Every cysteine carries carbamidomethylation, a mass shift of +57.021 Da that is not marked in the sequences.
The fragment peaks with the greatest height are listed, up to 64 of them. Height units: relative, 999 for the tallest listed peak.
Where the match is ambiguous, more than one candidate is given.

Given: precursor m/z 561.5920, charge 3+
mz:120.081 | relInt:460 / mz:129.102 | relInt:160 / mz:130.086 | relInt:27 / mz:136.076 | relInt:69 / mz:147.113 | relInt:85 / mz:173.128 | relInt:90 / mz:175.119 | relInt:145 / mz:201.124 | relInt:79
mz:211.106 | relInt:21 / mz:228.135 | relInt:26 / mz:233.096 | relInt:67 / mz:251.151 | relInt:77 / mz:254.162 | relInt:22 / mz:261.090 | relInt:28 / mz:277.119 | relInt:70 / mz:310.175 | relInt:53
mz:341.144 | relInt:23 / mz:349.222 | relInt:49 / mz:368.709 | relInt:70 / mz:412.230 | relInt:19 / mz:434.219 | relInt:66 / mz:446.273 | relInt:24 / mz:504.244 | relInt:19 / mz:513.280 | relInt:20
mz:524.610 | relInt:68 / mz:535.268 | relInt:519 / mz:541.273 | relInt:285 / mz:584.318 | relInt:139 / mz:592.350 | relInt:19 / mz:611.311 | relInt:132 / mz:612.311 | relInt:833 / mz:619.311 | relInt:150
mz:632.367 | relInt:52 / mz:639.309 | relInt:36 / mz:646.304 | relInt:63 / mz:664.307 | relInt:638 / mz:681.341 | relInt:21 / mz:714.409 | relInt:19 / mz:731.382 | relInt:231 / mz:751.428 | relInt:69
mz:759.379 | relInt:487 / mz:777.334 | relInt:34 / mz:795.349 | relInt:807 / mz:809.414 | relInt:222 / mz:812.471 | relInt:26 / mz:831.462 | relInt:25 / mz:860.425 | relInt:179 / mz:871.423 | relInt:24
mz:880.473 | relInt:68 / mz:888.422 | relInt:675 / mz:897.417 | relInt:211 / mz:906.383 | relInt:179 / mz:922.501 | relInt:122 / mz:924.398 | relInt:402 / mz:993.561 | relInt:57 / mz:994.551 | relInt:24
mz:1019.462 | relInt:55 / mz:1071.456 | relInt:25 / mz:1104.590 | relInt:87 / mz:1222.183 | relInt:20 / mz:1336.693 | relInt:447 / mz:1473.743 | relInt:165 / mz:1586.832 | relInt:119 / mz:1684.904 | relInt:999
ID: RPASEAFEMETQMR
Assignment confidence: 0.99
Elemental formula: C69H111N21O24S2 | Monoisotopic mass: 1681.7552 Da | Precursor mass error: -0.6 ppm | Intensity explained: 61% | Bond coverage: 10 of 13 | Species: Trichoplusia ni
Peak assignments:
- y1, 175.119
- y3, 434.219
- y4, 535.268
- y5, 664.307
- y6, 795.349
- y7, 924.398
- y8, 1071.456
- b2, 254.162
- b4, 412.230
- b5, 541.273
- b6, 612.311
- b7, 759.379
- b8, 888.422
- b9, 1019.462
- y5-18, 646.304
- y6-18, 777.334
- y7-18, 906.383
- a5, 513.280
- a6, 584.318
- a7, 731.382
- a8, 860.425
- EM-28 internal, 233.096
- EM internal, 261.090
- FE internal, 277.119
- F immonium, 120.081

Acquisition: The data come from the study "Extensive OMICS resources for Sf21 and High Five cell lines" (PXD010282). Organisms in this study: Spodoptera frugiperda and Trichoplusia ni. The sample: strain: High Five; material: cells; extract: tryptic peptides, high pH reversed-phase prefractionated; method: MaxQuant Andromeda peak list, HCD FTMS. Peptides were produced with trypsin as the protease. Multiply charged fragments may be listed at their singly charged m/z, since the data were charge-deconvoluted.